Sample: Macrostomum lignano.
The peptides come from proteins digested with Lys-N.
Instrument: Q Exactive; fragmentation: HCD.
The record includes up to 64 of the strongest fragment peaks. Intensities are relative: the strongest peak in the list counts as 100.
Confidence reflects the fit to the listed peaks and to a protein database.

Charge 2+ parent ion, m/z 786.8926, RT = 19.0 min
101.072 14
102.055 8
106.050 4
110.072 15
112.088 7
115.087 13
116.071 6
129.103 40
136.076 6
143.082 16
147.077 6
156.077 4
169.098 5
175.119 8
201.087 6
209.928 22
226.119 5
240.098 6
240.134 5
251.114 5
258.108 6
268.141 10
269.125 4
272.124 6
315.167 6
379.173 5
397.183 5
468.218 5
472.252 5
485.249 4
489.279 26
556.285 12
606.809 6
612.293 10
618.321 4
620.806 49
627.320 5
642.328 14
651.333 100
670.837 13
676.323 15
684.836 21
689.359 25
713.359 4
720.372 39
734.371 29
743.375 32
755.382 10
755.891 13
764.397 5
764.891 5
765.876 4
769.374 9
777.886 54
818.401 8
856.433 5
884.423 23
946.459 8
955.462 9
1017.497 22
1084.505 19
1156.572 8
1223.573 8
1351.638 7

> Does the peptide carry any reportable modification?
No, there is none to report.

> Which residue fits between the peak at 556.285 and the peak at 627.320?
gap=71.035; residue=alanine (A); residue mass=71.037

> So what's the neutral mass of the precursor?
1571.771 Da, from (m/z − 1.00728) × 2.

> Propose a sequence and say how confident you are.
AAEQRAQEAERQVS
Estimated confidence: very high, 99%

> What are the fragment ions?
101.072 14 Q immonium
102.055 8 E immonium
106.050 4 y1+
110.072 15 ?
112.088 7 R-NH3 immonium
115.087 13 a2+
116.071 6 ?
129.103 40 ?
136.076 6 ?
143.082 16 b2+
147.077 6 ?
156.077 4 ?
169.098 5 ?
175.119 8 ?
201.087 6 AE internal
209.928 22 ?
226.119 5 ?
240.098 6 EQ-H2O internal
240.134 5 ?
251.114 5 ?
258.108 6 EQ internal
268.141 10 ?
269.125 4 ?
272.124 6 b3+
315.167 6 y3-H2O+
379.173 5 ?
397.183 5 ?
468.218 5 ?
472.252 5 y4-NH3+
485.249 4 AEQR internal
489.279 26 y4+
556.285 12 b5+
606.809 6 ?
612.293 10 b11-NH3++
618.321 4 y5+
620.806 49 b11++
627.320 5 b6+
642.328 14 y11-H2O++
651.333 100 y11++
670.837 13 ?
676.323 15 b12-NH3++
684.836 21 b12++
689.359 25 y6+
713.359 4 ?
720.372 39 ?
734.371 29 b13++
743.375 32 ?
755.382 10 b7+
755.891 13 ?
764.397 5 ?
764.891 5 ?
765.876 4 ?
769.374 9 ?
777.886 54 precursor-H2O++
818.401 8 y7+
856.433 5 a8+
884.423 23 b8+
946.459 8 y8+
955.462 9 b9+
1017.497 22 y9+
1084.505 19 b10+
1156.572 8 y10-NH3+
1223.573 8 b11-NH3+
1351.638 7 b12-NH3+

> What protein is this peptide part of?
Tropomyosin (A0A1I8H8N3), residues 362 to 375; number of other genes with the same peptide: 7.

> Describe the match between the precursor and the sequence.
Referenced to the computed m/z of 786.8899, the error is +3.5 ppm.

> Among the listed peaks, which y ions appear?
y1, y4, y5, y6, y7, y8, y9 and y11.

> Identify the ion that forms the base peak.
The peak at m/z 651.333 is the ion y11++, which here means the last 11 residues (QRAQEAERQVS), charge 2+.